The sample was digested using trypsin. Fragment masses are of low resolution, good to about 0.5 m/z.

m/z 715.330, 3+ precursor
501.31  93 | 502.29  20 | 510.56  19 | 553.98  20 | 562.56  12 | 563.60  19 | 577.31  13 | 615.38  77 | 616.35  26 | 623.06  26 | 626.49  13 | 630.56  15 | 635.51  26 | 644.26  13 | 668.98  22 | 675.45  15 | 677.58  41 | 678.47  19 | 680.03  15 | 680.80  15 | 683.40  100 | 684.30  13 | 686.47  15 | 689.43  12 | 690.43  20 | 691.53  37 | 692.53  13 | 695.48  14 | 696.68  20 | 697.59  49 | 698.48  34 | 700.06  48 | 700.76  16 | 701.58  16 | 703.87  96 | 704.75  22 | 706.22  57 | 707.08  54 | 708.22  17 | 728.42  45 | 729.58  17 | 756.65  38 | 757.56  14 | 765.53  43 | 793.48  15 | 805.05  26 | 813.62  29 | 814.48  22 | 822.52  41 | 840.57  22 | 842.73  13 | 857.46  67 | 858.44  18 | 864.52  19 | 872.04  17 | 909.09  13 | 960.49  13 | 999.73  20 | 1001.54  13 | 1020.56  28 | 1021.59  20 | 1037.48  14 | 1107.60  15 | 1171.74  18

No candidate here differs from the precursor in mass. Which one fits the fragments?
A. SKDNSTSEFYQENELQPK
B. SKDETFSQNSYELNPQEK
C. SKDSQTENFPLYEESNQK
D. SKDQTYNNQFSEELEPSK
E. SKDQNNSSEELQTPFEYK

Answer: B
The b and y ion matches total 6 for A, 17 for B, 5 for C, 2 for D and 6 for E.

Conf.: secure
Ions assigned:
mz,ion
501.31,y4
502.29,y4 13C
615.38,y5
616.35,y5 13C
644.26,b11++
675.45,y11++
728.42,y6
729.58,y6 13C
765.53,b13++
822.52,b14++
857.46,y7
858.44,y7 13C
999.73,b17++
1020.56,y8
1021.59,y8 13C
1037.48,b9
1107.60,y9